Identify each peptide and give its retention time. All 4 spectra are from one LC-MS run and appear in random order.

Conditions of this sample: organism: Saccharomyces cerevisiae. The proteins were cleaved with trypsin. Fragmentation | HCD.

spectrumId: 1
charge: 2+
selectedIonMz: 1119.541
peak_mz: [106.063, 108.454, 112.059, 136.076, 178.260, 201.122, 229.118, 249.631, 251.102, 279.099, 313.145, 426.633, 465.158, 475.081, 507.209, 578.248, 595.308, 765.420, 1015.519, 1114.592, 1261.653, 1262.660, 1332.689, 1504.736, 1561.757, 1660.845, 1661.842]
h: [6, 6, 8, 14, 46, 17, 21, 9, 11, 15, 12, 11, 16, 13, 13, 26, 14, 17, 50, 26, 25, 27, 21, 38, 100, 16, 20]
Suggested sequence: DLYDAVGGDAFVSYGLSVFSR (very strong, 99%)
Peak identities: 136.08 -> immonium Y | 201.12 -> a2 | 229.12 -> b2 | 251.10 -> internal SY | 279.10 -> internal YD | 507.21 -> b4 | 578.25 -> b5 | 595.31 -> y5 | 765.42 -> y7 | 1015.52 -> y9 | 1114.59 -> y10 | 1261.65 -> y11 | 1262.66 -> y11 isotope | 1332.69 -> y12 | 1504.74 -> y14 | 1561.76 -> y15 | 1660.85 -> y16 | 1661.84 -> y16 isotope
Recorded at 111.0 min

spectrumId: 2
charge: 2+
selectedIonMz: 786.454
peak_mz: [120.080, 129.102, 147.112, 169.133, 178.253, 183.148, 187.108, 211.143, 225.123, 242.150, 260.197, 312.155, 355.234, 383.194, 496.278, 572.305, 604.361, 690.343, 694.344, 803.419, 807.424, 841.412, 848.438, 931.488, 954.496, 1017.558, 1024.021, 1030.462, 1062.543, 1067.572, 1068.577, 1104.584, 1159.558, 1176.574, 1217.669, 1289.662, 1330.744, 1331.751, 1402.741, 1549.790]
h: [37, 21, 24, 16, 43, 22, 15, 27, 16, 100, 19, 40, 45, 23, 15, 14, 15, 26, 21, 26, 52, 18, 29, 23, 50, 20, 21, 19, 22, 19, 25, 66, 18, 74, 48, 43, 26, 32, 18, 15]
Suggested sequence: IQILSTLINESNVK (very strong, 99%)
Peak identities: 129.10 -> y1-H2O | 147.11 -> y1 | 225.12 -> b2-NH3 | 242.15 -> b2 | 355.23 -> b3 | 690.34 -> y6 | 803.42 -> y7 | 1017.56 -> y9 | 1104.58 -> y10 | 1217.67 -> y11 | 1330.74 -> y12 | 1331.75 -> y12 isotope
Recorded at 100.3 min

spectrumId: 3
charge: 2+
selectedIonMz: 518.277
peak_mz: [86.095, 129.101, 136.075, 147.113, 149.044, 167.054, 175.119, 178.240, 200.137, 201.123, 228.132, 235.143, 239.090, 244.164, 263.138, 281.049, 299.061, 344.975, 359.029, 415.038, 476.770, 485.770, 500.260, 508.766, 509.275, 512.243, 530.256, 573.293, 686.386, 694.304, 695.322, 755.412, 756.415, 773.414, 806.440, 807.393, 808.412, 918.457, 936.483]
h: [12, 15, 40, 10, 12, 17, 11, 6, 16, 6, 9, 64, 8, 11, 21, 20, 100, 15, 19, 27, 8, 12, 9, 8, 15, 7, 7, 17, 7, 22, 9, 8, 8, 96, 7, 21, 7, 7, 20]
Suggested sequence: VYSINNTPK (very strong, 99%)
Peak identities: 86.10 -> immonium L/I | 129.10 -> y1-H2O | 136.08 -> immonium Y | 147.11 -> y1 | 200.14 -> internal IN-CO | 201.12 -> internal SI | 228.13 -> internal IN | 235.14 -> a2 | 244.16 -> y2 | 263.14 -> b2 | 509.28 -> p-H2O++ | 573.29 -> y5 | 686.39 -> y6 | 755.41 -> y7-H2O | 773.41 -> y7 | 918.46 -> y8-H2O | 936.48 -> y8
Recorded at 58.3 min

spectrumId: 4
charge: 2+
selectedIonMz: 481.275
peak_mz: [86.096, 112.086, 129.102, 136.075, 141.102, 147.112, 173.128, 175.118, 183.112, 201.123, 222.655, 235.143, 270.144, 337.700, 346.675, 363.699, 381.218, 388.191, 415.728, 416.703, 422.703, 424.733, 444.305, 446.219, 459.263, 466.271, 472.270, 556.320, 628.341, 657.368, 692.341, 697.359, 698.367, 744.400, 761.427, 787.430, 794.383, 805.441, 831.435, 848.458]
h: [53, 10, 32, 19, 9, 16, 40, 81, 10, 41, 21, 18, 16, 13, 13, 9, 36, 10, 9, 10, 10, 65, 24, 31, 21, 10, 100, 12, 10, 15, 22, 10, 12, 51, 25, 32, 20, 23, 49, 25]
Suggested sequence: LSSTEIRR (very strong, 99%)
Peak identities: 86.10 -> immonium L/I | 112.09 -> immonium R-NH3 | 173.13 -> a2 | 175.12 -> y1 | 183.11 -> b2-H2O | 201.12 -> b2 | 270.14 -> b3-H2O | 337.70 -> y5++ | 381.22 -> y6++ | 415.73 -> y7-H2O++ | 424.73 -> y7++ | 444.31 -> y3 | 472.27 -> p-H2O++ | 556.32 -> y4-NH3 | 657.37 -> y5-NH3 | 744.40 -> y6-NH3 | 761.43 -> y6 | 787.43 -> b7 | 831.44 -> y7-NH3 | 848.46 -> y7
Recorded at 44.5 min